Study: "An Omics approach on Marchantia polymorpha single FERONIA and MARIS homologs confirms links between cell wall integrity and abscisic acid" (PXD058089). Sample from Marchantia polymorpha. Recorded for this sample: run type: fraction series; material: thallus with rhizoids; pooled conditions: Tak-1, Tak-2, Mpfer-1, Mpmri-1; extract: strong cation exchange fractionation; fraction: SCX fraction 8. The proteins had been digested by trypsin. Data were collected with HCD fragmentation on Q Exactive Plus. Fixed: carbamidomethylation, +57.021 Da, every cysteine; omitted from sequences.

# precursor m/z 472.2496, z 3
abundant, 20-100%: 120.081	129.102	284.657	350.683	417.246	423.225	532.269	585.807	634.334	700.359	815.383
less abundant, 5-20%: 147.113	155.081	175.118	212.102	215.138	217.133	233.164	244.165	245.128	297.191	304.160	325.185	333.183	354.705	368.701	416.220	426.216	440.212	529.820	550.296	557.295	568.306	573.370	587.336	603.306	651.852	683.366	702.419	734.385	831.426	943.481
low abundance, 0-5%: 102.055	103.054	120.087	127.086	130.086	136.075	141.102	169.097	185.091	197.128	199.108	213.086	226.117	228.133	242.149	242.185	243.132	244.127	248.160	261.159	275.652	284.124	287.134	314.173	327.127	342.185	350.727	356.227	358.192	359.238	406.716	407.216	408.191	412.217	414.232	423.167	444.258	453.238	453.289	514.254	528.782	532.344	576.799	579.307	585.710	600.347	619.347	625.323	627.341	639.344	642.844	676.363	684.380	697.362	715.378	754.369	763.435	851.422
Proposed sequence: FPGGIKDPADLER
P(correct): 0.99
Modifications: none | Monoisotopic mass: 1413.7252 Da | Precursor error: +1.2 ppm | Protein's organism: Marchantia polymorpha | Neutral mass: 1413.727 Da | Order taken from the database: none
Peak assignments: imm. E at 102.055; imm. F at 120.081; PG-CO internal at 127.086; PA-CO internal at 141.102; PG internal at 155.081; PA internal at 169.097; y1 at 175.118; DP-CO internal at 185.091; PGG internal at 212.102; DP internal at 213.086; LE-CO internal at 215.138; a2 at 217.133; GGI internal at 228.133; IK internal at 242.185; LE internal at 243.132; KD internal at 244.127; b2 at 245.128; DPA internal at 284.124; y2-NH3 at 287.134; y2 at 304.160; PGGI internal at 325.185; y6++ at 350.683; GGIK internal at 356.227; b7++ at 358.192; b8++ at 406.716; y7++ at 408.191; KDPA internal at 412.217; GIKD internal at 414.232; y3 at 417.246; y12+++ at 423.225; y4-H2O at 514.254; y9++ at 528.782; y4 at 532.269; y10++ at 557.295; PGGIKD internal at 568.306; y11-H2O++ at 576.799; y11++ at 585.807; b6 at 600.347; y5 at 603.306; y12-H2O++ at 625.323; y12++ at 634.334; b7-H2O at 697.362; y6 at 700.359; b7 at 715.378; y7 at 815.383; y8 at 943.481